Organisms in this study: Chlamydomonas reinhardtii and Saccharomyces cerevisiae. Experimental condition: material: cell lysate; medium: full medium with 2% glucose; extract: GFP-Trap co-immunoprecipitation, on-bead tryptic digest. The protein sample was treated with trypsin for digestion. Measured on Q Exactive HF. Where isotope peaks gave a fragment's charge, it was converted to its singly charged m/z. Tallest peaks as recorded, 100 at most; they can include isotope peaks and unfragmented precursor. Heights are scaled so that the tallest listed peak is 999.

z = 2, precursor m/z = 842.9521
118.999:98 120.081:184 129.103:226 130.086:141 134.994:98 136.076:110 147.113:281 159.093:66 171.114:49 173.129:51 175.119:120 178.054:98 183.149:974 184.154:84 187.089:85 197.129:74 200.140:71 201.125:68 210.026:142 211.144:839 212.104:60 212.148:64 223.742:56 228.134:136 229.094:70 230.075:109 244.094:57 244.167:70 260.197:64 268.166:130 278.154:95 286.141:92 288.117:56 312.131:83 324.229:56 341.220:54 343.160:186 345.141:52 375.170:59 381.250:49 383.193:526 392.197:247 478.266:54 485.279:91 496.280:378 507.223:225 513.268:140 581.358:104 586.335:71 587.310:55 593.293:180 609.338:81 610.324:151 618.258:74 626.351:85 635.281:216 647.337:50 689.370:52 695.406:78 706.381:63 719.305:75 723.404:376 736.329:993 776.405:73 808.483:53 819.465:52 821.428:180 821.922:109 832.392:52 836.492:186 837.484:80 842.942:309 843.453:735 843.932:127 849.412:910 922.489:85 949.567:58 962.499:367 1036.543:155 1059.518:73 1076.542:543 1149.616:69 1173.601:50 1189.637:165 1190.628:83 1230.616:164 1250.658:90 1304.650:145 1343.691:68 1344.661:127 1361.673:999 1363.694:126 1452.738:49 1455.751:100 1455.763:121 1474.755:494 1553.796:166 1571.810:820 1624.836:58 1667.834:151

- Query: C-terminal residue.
  That is lysine (K).

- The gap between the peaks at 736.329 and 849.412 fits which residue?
  Delta = 113.083; match: leucine or isoleucine (L/I) (residue mass 113.084).

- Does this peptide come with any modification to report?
  No modifications to list.

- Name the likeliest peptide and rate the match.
  IPIGDLNIITQDNMK
Confidence in the match: firm

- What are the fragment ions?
  - 1361.673: y(12)+
- 736.329: y(6)+
- 183.149: a(2)+
- 849.412: y(7)+
- 211.144: b(2)+
- 1571.810: y(14)+
- 1076.542: y(9)+
- 383.193: PIGD internal
- 1474.755: y(13)+
- 496.280: b(5)+
- 723.404: b(7)+
- 962.499: y(8)+
- 147.113: y(1)+
- 392.197: y(3)+
- 129.103: y(1)-H2O+
- 507.223: y(4)+
- 635.281: y(5)+
- 343.160: DLN internal
- 836.492: b(8)+
- 1553.796: y(14)-H2O+
- 610.324: PIGDLN internal
- 1304.650: y(11)+
- 130.086: y(1)-NH3+
- 228.134: LN internal
- 268.166: PIG internal
- 230.075: DN internal
- 278.154: y(2)+
- 286.141: IGD internal
- 184.154: a(2)+ iso1
- 695.406: a(7)+
- 719.305: y(6)-NH3+
- 618.258: y(5)-NH3+
- 1059.518: y(9)-NH3+
- 200.140: LN-CO internal
- 212.148: b(2)+ iso1
- 706.381: b(7)-NH3+
- 375.170: y(3)-NH3+
- 949.567: b(9)+
- 244.094: QD internal
- 324.229: b(3)+
- 341.220: LNI internal
- 478.266: b(5)-H2O+
- 345.141: TQD internal
- 832.392: y(7)-NH3+
- 819.465: b(8)-NH3+
- 381.250: b(4)+
- 171.114: IG internal